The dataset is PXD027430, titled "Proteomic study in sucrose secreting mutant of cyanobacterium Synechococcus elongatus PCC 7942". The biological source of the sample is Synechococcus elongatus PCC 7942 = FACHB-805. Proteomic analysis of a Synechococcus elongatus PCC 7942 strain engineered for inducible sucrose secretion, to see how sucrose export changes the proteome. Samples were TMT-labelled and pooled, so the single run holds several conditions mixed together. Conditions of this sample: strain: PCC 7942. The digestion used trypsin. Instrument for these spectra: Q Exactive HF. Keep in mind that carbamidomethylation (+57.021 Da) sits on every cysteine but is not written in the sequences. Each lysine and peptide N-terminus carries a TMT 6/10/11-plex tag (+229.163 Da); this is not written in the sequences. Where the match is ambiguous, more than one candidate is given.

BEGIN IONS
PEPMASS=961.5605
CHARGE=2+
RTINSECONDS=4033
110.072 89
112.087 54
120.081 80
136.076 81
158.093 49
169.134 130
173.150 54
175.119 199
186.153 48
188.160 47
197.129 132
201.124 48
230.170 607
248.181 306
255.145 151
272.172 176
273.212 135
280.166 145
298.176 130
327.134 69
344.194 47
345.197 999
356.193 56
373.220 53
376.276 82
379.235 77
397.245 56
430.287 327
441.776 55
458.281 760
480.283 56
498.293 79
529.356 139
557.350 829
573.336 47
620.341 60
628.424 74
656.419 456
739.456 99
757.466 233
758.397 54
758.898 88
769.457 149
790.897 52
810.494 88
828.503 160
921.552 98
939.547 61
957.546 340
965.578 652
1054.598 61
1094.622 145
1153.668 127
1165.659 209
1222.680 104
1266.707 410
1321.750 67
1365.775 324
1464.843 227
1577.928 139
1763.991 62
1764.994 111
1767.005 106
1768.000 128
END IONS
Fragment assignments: y1 (175.12); y2 (272.17); y3 (373.22); y5 (573.34); y7 (769.46); y9 (965.58); y10 (1094.62); y11 (1165.66); y12 (1266.71); y13 (1365.78); y14 (1464.84); y15 (1577.93); b1 (345.20); b2 (458.28); b3 (557.35); b4 (656.42); b5 (757.47); b6 (828.50); b7 (957.55); b8 (1054.60); b9 (1153.67); y1-17 (158.09); y2-17 (255.15); y3-17 (356.19); b5-18 (739.46); b6-18 (810.49); a2 (430.29); a3 (529.36); a4 (628.42); int(PV-28) (169.13); int(PV) (197.13); int(VT) (201.12); int(PVT-18) (280.17); int(PVT) (298.18); int(VPVT) (397.25); int(PVTVT) (498.29); R-17 immonium (112.09); tag ion (230.17)
Potential peptides:
1. DIVVTAEPVPVTVTPR 0.99
Formula: C84[13C]4H149N20[15N]O26 | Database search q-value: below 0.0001 | Precursor neutral mass: 1921.106 Da | Residues the ladder does not order: P10-V11, T12-V13